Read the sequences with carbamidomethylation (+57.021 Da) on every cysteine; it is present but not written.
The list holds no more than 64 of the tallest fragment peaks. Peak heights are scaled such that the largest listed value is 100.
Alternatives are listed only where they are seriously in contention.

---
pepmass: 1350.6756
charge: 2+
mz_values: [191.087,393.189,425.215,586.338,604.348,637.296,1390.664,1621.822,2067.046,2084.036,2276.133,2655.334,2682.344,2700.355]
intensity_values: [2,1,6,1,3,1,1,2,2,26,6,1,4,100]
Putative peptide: VLAAFDGYLETLPESSLTRPDSYR (confidence 0.60)
Observed mass: 2699.337 Da
Annotated peaks:
- 425.215: y(3)
- 637.296: y(5)
- 1390.664: y(12)-NH3
- 1621.822: y(14)
- 2084.036: y(18)
- 2276.133: b(21)
- 2700.355: p

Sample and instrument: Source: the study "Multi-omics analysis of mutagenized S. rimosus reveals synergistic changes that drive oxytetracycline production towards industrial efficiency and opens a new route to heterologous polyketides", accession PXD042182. organism=Streptomyces rimosus subsp. rimosus. Experimental condition: material: cells. The proteins were cleaved with trypsin. The experiment used Q Exactive HF as its mass spectrometer. These are deconvoluted peaks, so an ion of higher charge, the precursor included, can appear at its 1+ m/z.